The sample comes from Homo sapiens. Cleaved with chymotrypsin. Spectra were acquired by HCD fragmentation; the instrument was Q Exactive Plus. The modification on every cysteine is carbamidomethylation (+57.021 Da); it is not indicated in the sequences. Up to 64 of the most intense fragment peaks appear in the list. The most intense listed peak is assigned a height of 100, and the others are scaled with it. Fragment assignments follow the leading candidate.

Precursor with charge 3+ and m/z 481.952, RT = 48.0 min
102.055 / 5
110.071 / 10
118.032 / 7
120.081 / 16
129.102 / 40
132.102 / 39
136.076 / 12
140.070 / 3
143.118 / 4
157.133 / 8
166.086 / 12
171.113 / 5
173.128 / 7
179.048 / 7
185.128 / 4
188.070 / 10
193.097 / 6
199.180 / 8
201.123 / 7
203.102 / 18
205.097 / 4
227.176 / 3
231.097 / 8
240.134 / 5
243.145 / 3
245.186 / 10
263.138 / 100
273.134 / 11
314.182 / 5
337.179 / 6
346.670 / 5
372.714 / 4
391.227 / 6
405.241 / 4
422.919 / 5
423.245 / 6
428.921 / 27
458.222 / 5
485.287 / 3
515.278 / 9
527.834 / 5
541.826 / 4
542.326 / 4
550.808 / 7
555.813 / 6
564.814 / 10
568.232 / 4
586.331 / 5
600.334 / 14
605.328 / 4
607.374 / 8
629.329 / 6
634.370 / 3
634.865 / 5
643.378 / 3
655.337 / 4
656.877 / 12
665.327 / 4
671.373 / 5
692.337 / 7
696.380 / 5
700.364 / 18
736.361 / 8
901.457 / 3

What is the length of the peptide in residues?
A total of 13 residues.

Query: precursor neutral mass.
Computed: 1442.834 Da. Method: (m/z − 1.00728) × 3.

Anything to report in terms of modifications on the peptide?
No modifications to list.

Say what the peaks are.
132.102 y1, 245.186 y2, 607.374 y11^2, 231.097 b2, 337.179 b6^2, 901.457 b8, 515.278 b9^2, 564.814 b10^2, 600.334 b11^2, 656.877 b12^2, 227.176 y2-H2O, 655.337 b6-H2O, 555.813 b10-H2O^2, 203.102 a2, 102.055 Imm-E

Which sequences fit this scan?
TEKKADVEKVALL - 99%

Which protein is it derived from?
Mitochondrial inner membrane m-AAA protease component AFG3L2 (AFG3L2, Q9Y4W6), residues 717 to 729.